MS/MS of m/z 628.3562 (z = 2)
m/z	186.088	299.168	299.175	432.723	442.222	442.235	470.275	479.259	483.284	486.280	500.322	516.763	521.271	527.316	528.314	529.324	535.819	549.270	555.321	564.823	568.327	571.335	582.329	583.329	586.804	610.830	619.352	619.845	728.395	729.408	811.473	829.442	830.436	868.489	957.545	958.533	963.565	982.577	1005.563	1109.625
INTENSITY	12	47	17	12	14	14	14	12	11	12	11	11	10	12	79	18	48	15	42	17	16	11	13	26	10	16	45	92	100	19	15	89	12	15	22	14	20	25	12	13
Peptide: NALKTPDKLQQ (confidence 99%)
Modifications: none; Mass error: +3.7 ppm; Matched intensity: 66%; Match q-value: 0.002; Precursor neutral mass: 1254.698 Da; Order not shown by the fragments: P6-K8, L9-Q10
Fragment assignments: b2 = 186.09; b3 = 299.17; y8-H2O^2+ = 470.28; a5 = 500.32; b5 = 528.31; y9^2+ = 535.82; b10^2+ = 555.32; y10^2+ = 571.34; int PDKLQ = 582.33; precursor-H2O^2+ = 619.35; precursor-NH3^2+ = 619.85; y6 = 728.40; y7 = 829.44; b8 = 868.49; y8 = 957.55; b9-H2O = 963.57; b10 = 1109.63

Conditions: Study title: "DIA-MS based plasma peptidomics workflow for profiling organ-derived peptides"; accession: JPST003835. Source organism: Mus musculus. The sample: material: pancreas; extract: endogenous peptide extract. Note that the peptides were measured with no protease digestion. The instrument was timsTOF HT.